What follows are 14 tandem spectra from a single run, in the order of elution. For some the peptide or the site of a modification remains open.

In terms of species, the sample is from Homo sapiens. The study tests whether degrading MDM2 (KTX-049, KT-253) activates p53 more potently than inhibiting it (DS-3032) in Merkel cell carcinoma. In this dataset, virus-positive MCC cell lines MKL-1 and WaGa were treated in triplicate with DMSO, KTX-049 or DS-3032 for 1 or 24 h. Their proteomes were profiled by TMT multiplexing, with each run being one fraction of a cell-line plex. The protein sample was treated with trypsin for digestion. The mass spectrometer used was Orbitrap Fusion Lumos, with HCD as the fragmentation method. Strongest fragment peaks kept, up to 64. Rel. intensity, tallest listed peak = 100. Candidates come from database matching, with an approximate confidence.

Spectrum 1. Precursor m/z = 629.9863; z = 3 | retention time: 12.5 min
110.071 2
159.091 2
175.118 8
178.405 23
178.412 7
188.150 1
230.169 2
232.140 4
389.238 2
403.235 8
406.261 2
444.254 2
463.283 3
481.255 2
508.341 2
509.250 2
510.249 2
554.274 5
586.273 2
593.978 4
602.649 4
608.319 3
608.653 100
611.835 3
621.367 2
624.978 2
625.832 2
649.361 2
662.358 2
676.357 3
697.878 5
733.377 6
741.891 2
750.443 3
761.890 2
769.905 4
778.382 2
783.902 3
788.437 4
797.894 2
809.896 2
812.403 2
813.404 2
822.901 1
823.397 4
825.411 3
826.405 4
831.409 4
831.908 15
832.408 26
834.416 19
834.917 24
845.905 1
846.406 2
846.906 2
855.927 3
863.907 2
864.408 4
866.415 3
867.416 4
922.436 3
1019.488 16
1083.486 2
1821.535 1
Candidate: (+304.21)-TGWRPGSGFTNTM(+15.99)R
Match confidence: strong
Chemical formula: C75[13C]7H127N23[15N]2O24S; Theoretical neutral mass: 1886.9382 Da; Specificity: one end was not made by the enzyme; Order taken from the database: P5-F9
Ions assigned:
| m/z | ion |
|---|---|
| 175.118 | y1+ |
| 1083.486 | y10+ |
| 406.261 | b1+ |
| 463.283 | b2+ |
| 649.361 | b3+ |
| 403.235 | b4++ |
| 625.832 | b9++ |
| 676.357 | b10++ |
| 733.377 | b11++ |
| 783.902 | b12++ |
| 778.382 | y7-CH4SO+ |
| 922.436 | y9-CH4SO+ |
| 1019.488 | y10-CH4SO+ |
| 788.437 | b4-NH3+ |
| 621.367 | a3+ |
| 608.653 | parent-CH4SO+++ |
| 159.091 | Imm-W |

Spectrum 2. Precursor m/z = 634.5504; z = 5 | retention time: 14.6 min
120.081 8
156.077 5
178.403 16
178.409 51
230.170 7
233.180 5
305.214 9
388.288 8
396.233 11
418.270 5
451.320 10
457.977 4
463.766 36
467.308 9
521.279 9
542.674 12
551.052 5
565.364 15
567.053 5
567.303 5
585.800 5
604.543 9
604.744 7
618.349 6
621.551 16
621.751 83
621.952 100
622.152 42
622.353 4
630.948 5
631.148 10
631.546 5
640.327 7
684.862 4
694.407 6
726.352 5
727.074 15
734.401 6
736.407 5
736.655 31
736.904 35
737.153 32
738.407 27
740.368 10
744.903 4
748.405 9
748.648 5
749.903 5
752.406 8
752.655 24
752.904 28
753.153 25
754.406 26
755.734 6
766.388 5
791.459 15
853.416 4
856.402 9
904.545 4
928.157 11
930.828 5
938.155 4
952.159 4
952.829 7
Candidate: (+304.21)-K(+304.21)ETK(+304.21)PEPM(+15.99)EEDLPENK(+304.21) and a sodium ion in place of a proton (+21.982 Da), position not fixed by the fragments
Match confidence: very weak
Ions assigned:
| m/z | ion |
|---|---|
| 451.320 | y1+ |
| 565.364 | y2+ |
| 694.407 | y3+ |
| 791.459 | y4+ |
| 396.233 | y4++ |
| 904.545 | y5+ |
| 521.279 | y6++ |
| 585.800 | y7++ |
| 467.308 | b4+++ |
| 542.674 | b6+++ |
| 755.734 | b11+++ |
| 621.751 | parent-CH4SO^5 |
| 630.948 | parent-H2O^5 |
| 631.148 | parent-NH3^5 |
| 305.214 | tag ion |
| 621.952 | parent-CH4SO^5 iso1 |
| 622.152 | parent-CH4SO^5 iso2 |
| 622.353 | parent-CH4SO^5 iso3 |

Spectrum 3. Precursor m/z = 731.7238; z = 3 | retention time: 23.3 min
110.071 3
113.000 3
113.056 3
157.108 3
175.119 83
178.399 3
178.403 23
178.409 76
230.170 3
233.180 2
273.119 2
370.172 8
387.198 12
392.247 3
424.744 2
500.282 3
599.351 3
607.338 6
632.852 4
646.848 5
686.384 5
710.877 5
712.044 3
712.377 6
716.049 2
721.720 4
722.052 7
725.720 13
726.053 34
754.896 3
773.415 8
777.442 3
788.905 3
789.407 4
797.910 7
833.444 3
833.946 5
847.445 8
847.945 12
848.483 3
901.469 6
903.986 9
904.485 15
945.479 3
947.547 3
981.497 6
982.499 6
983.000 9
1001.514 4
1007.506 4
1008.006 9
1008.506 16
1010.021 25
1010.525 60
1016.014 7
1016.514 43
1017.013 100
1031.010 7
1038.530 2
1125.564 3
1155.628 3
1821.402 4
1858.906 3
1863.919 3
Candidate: none found

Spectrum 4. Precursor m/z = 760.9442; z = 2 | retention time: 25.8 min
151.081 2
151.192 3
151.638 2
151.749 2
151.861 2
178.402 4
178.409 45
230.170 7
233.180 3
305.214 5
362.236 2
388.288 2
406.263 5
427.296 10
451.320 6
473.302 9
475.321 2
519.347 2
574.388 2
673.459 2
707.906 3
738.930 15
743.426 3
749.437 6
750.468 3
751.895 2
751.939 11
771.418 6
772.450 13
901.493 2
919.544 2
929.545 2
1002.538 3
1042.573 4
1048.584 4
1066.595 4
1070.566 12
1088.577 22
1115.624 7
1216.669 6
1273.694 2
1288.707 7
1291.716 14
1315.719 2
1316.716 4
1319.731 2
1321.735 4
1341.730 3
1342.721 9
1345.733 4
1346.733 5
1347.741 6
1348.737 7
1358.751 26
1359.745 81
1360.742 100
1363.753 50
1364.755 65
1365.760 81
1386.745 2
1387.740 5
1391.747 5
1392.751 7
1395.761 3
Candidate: (+304.21)-TITELGEK(+304.21) plus a sodium ion in place of a proton (+21.982 Da), site not determined
Match confidence: weak
Ions assigned:
| m/z | ion |
|---|---|
| 451.320 | y1+ |
| 772.450 | y4+ |
| 901.493 | y5+ |
| 1002.538 | y6+ |
| 1115.624 | y7+ |
| 406.263 | b1+ |
| 519.347 | b2+ |
| 749.437 | b4+ |
| 919.544 | b6+ |
| 1070.566 | b7+ |
| 1042.573 | a7+ |
| 751.939 | parent-H2O++ |
| 305.214 | tag ion |

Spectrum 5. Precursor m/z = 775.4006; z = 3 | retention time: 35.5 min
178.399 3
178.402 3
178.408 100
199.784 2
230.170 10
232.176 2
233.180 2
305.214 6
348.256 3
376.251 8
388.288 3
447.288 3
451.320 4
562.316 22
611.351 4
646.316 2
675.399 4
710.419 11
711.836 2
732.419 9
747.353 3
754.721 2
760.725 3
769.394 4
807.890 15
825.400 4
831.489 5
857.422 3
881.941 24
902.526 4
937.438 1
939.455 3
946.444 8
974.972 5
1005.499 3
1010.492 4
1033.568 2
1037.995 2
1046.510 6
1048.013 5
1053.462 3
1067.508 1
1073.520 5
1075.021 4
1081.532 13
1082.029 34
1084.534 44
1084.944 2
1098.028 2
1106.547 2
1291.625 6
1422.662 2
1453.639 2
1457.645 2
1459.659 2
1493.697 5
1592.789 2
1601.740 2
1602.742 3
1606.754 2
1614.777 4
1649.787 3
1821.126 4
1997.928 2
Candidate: (+304.21)-AADIGVAMGQTGTDVC(+57.02)K(+304.21), carrying a sodium ion in place of a proton (+21.982 Da) at an undetermined site
Match confidence: strong
Ions assigned:
| m/z | ion |
|---|---|
| 451.320 | y1+ |
| 611.351 | y2+ |
| 710.419 | y3+ |
| 1005.499 | y6+ |
| 1106.547 | y7+ |
| 1291.625 | y9+ |
| 646.316 | y9++ |
| 1422.662 | y10+ |
| 711.836 | y10++ |
| 1493.697 | y11+ |
| 747.353 | y11++ |
| 1649.787 | y13+ |
| 825.400 | y13++ |
| 881.941 | y14++ |
| 939.455 | y15++ |
| 974.972 | y16++ |
| 376.251 | b1+ |
| 447.288 | b2+ |
| 562.316 | b3+ |
| 675.399 | b4+ |
| 732.419 | b5+ |
| 831.489 | b6+ |
| 902.526 | b7+ |
| 1033.568 | b8+ |
| 1614.777 | b14+ |
| 348.256 | a1+ |
| 769.394 | parent-H2O+++ |
| 305.214 | tag ion |

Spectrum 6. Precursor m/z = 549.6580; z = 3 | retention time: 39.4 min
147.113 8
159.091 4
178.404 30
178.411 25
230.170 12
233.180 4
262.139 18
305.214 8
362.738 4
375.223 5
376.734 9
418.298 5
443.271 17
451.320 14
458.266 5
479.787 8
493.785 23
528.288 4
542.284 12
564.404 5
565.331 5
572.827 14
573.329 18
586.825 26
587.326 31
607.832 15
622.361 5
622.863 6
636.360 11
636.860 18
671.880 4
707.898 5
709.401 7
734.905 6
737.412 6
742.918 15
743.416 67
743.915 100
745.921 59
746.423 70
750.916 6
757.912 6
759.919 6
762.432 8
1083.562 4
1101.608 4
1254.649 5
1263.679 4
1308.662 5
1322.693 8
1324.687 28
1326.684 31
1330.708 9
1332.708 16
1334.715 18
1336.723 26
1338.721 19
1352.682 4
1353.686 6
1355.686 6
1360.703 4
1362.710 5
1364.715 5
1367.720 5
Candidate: (+304.21)-LQSEVAELK(+304.21) plus a sodium ion in place of a proton (+21.982 Da), site not determined
Match confidence: weak
Ions assigned:
| m/z | ion |
|---|---|
| 451.320 | y1+ |
| 564.404 | y2+ |
| 443.271 | y5++ |
| 1101.608 | y7+ |
| 418.298 | b1+ |
| 762.432 | b4+ |
| 1083.562 | b7+ |
| 305.214 | tag ion |

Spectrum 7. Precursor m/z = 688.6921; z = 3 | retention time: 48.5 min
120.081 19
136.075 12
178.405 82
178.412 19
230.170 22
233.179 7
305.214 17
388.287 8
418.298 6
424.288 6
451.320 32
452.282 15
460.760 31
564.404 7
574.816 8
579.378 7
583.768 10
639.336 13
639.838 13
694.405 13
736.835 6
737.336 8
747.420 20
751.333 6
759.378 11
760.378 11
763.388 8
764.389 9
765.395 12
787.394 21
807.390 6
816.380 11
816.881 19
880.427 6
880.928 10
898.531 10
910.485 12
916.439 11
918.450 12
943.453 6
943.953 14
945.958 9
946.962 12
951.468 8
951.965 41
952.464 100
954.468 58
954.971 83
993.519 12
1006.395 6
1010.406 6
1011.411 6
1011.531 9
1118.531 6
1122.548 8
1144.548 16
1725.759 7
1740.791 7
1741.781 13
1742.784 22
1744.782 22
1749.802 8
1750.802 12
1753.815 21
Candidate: (+304.21)-FGYDEIDNGYLK(+304.21), carrying a sodium ion in place of a proton (+21.982 Da) at an undetermined site
Match confidence: weak
Ions assigned:
| m/z | ion |
|---|---|
| 451.320 | y1+ |
| 564.404 | y2+ |
| 898.531 | y5+ |
| 574.816 | y7++ |
| 639.336 | y8++ |
| 452.282 | b1+ |
| 787.394 | b4+ |
| 916.439 | b5+ |
| 424.288 | a1+ |
| 120.081 | Imm-F |
| 136.075 | Imm-Y |
| 305.214 | tag ion |
| 639.838 | y8++ iso1 |

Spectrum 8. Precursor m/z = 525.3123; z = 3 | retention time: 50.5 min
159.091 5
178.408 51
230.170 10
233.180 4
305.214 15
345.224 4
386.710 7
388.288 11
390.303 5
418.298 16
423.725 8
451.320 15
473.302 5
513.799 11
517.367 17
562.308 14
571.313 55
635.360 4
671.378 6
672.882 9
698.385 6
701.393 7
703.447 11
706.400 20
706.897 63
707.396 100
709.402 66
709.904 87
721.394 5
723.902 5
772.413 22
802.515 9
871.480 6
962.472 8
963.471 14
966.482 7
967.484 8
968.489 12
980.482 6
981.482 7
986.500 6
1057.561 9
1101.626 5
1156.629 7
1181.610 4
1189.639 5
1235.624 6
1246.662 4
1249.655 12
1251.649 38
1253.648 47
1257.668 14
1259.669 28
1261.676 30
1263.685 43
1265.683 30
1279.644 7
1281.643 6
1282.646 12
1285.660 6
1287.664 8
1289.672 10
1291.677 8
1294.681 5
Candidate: (+304.21)-LVWVPSDK(+304.21), carrying a sodium ion in place of a proton (+21.982 Da) at an undetermined site
Match confidence: moderate
Ions assigned:
| m/z | ion |
|---|---|
| 451.320 | y1+ |
| 772.413 | y4+ |
| 386.710 | y4++ |
| 871.480 | y5+ |
| 1057.561 | y6+ |
| 1156.629 | y7+ |
| 418.298 | b1+ |
| 517.367 | b2+ |
| 703.447 | b3+ |
| 802.515 | b4+ |
| 390.303 | a1+ |
| 159.091 | Imm-W |
| 305.214 | tag ion |

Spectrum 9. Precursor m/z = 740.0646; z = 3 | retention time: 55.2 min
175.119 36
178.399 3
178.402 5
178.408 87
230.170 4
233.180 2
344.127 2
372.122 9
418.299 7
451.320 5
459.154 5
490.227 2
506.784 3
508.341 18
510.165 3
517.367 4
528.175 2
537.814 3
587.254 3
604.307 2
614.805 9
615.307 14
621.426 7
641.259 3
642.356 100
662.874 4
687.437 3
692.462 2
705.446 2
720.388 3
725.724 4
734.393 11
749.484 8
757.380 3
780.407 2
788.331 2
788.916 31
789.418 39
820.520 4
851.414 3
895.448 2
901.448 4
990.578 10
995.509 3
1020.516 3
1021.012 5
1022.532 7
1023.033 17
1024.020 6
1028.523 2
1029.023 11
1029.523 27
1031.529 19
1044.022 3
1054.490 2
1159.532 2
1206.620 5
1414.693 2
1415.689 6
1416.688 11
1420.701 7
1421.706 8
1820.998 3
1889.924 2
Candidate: (+304.21)-LVTSIGDVVNHDPVVGDR + a sodium ion in place of a proton (+21.982 Da) (site open)
Match confidence: weak
Ions assigned:
| m/z | ion |
|---|---|
| 175.119 | y1+ |
| 642.356 | y6+ |
| 757.380 | y7+ |
| 1206.620 | y11+ |
| 851.414 | y16++ |
| 418.299 | b1+ |
| 517.367 | b2+ |
| 705.446 | b4+ |
| 788.916 | b12++ |
| 1022.532 | b17++ |
| 687.437 | b4-H2O+ |
| 780.407 | b12-NH3++ |
| 734.393 | parent-NH3+++ |
| 789.418 | b12++ iso1 |

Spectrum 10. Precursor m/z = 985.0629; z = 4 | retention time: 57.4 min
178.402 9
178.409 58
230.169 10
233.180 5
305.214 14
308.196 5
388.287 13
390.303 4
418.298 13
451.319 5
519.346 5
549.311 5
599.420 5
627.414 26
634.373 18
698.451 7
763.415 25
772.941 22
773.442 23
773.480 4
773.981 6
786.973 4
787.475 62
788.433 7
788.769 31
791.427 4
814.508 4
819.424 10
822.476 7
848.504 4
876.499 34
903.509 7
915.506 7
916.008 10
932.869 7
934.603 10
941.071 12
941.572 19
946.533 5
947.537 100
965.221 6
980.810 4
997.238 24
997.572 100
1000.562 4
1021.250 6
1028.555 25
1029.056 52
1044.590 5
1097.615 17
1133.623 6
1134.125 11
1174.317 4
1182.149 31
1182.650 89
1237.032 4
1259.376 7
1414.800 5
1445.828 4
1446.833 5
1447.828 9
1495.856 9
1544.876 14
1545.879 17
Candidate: (+304.21)-LTDELAPPK(+304.21)PPLPEGEVPPPRPPPPEEK(+304.21) with an M+1 precursor
Match confidence: strong
Chemical formula: C163[13C]21H294N36[15N]6O51; Theoretical neutral mass: 3935.2230 Da; Order taken from the database: P8-K9, P11-L12, P13-E14, G15-E16, P19-R21, P24-E27
Ions assigned:
| m/z | ion |
|---|---|
| 451.319 | y1+ |
| 903.509 | y5+ |
| 1000.562 | y6+ |
| 1097.615 | y7+ |
| 549.311 | y7++ |
| 1447.828 | y10+ |
| 1544.876 | y11+ |
| 772.941 | y11++ |
| 822.476 | y12++ |
| 915.506 | y14++ |
| 1028.555 | y16++ |
| 1133.623 | y18++ |
| 1182.149 | y19++ |
| 788.433 | y19+++ |
| 1446.833 | y21++ |
| 997.238 | y22+++ |
| 418.298 | b1+ |
| 519.346 | b2+ |
| 634.373 | b3+ |
| 763.415 | b4+ |
| 876.499 | b5+ |
| 947.537 | b6+ |
| 1044.590 | b7+ |
| 787.475 | b9++ |
| 941.071 | b12++ |
| 390.303 | a1+ |
| 848.504 | a5+ |
| 308.196 | int. PPL |
| 627.414 | int. PPK(+304.21) |
| 698.451 | int. APPK(+304.21) |
| 934.603 | int. PPK(+304.21)PPL |
| 305.214 | tag ion |
| 773.442 | y11++ iso1 |
| 788.769 | y19+++ iso1 |
| 916.008 | y14++ iso1 |
| 941.572 | b12++ iso1 |
| 997.572 | y22+++ iso1 |
| 1029.056 | y16++ iso1 |
| 1134.125 | y18++ iso1 |
| 1182.650 | y19++ iso1 |
| 1545.879 | y11+ iso1 |

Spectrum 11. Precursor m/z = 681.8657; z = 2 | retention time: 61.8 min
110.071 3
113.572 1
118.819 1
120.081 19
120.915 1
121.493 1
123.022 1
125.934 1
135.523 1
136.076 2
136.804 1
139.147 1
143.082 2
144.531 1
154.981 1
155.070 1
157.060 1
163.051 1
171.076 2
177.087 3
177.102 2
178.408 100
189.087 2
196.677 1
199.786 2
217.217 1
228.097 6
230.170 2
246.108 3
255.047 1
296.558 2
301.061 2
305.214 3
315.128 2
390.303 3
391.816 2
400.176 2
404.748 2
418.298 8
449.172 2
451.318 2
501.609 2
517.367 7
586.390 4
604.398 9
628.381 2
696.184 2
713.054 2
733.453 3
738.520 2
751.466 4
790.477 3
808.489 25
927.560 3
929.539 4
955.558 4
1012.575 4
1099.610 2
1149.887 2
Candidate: (+304.21)-IVSFGFGSSTG
Match confidence: very strong
Chemical formula: C56[13C]7H96N12[15N]2O19; Theoretical neutral mass: 1361.7152 Da; Specificity: one end was not made by the enzyme; Order taken from the database: T10-G11
Ions assigned:
| m/z | ion |
|---|---|
| 177.087 | y2+ |
| 418.298 | b1+ |
| 517.367 | b2+ |
| 604.398 | b3+ |
| 751.466 | b4+ |
| 808.489 | b5+ |
| 955.558 | b6+ |
| 1012.575 | b7+ |
| 1099.610 | b8+ |
| 246.108 | y3-H2O+ |
| 586.390 | b3-H2O+ |
| 733.453 | b4-H2O+ |
| 790.477 | b5-H2O+ |
| 390.303 | a1+ |
| 927.560 | a6+ |
| 120.081 | Imm-F |
| 305.214 | tag ion |

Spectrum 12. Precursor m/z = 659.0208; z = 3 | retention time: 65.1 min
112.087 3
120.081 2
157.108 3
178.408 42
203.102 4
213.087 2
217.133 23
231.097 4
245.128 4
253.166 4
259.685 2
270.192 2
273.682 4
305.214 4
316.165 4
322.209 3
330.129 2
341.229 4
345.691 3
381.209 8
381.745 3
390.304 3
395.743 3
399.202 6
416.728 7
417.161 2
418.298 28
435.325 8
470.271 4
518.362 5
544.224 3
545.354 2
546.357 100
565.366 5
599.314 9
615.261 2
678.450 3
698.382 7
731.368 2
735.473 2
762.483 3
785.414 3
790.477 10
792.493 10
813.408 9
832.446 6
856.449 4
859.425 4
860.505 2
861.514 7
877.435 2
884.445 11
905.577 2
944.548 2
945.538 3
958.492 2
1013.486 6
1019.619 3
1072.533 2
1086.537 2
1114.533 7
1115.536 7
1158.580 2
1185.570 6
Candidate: none found

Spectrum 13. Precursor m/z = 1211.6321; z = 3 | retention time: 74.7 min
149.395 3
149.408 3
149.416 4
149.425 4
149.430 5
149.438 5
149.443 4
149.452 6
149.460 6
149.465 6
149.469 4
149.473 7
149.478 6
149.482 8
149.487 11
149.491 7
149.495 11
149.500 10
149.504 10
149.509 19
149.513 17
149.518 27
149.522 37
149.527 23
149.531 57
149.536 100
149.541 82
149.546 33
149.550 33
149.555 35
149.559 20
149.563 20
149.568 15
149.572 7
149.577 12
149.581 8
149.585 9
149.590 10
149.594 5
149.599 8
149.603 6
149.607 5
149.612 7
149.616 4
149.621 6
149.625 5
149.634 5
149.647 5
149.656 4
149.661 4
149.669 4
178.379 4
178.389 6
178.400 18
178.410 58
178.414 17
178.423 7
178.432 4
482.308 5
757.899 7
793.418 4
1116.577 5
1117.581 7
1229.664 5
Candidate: (+304.21)-GPSPRPPATAYDAPASAFGSSLLGSGGSAFAPPLR with an M+1 precursor
Match confidence: weak
Ions assigned:
| m/z | ion |
|---|---|
| 482.308 | y4+ |
| 1116.577 | y12+ |
| 1229.664 | y13+ |
| 757.899 | b12++ |
| 793.418 | b13++ |
| 1117.581 | y12+ iso1 |

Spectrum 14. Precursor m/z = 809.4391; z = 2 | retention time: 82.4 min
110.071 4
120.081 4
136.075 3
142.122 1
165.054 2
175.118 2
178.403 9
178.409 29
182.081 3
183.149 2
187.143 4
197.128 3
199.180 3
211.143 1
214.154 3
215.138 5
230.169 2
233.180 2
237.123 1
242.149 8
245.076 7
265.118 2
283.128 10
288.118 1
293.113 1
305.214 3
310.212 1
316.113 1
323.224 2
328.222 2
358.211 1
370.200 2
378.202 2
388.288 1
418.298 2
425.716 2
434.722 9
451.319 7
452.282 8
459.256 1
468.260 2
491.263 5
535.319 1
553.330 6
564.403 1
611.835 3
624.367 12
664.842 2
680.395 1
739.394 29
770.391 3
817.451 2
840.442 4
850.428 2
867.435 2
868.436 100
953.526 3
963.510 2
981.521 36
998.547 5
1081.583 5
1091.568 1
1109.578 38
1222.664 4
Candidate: (+304.21)-FTADELQILTY
Match confidence: weak
Next best: (+304.21)-FTADELQLLTY, weak
Ions assigned (top candidate):
| m/z | ion |
|---|---|
| 182.081 | y1+ |
| 283.128 | y2+ |
| 452.282 | b1+ |
| 553.330 | b2+ |
| 624.367 | b3+ |
| 739.394 | b4+ |
| 868.436 | b5+ |
| 981.521 | b6+ |
| 1109.578 | b7+ |
| 1222.664 | b8+ |
| 265.118 | y2-H2O+ |
| 378.202 | y3-H2O+ |
| 535.319 | b2-H2O+ |
| 850.428 | b5-H2O+ |
| 963.510 | b6-H2O+ |
| 1091.568 | b7-H2O+ |
| 840.442 | a5+ |
| 953.526 | a6+ |
| 1081.583 | a7+ |
| 187.143 | int. LT-CO |
| 197.128 | int. LT-H2O |
| 214.154 | int. LQ-CO |
| 215.138 | int. LT |
| 242.149 | int. LQ |
| 245.076 | int. DE |
| 288.118 | int. TAD |
| 310.212 | int. ILT-H2O |
| 316.113 | int. ADE |
| 328.222 | int. ILT |
| 120.081 | Imm-F |
| 136.075 | Imm-Y |
| 305.214 | tag ion |